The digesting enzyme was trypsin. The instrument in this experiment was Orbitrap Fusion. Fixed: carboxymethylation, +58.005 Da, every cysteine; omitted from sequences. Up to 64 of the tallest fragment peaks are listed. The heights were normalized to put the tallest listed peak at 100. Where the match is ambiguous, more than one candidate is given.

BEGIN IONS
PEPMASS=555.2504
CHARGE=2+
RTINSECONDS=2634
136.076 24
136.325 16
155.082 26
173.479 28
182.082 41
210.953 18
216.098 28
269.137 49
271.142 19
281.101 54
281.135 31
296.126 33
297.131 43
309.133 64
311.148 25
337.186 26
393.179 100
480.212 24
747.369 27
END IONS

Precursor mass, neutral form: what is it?
1108.486 Da, the result of (m/z minus 1.00728) times 2.

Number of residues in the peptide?
Residues: 12.

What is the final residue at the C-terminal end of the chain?
Tyrosine, symbol Y.

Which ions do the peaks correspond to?
- y1, 182.082
- y3, 296.126
- y4, 393.179
- y5, 480.212
- y8, 747.369
- b3, 216.098
- int. PG, 155.082
- Imm-Y, 136.076

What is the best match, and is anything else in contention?
SAGM[Oxidation]PGLSPGGY
Chance of being right: 98%
Also possible: -

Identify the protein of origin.
Uncharacterized protein (MEDL_48358, A0A8S3TQ41), residues 78 to 89 (other genes whose proteins hold it: 1).

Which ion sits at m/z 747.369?
m/z: 747.369 | Ion: y8 | Description: the last 8 residues (PGLSPGGY), charge 1+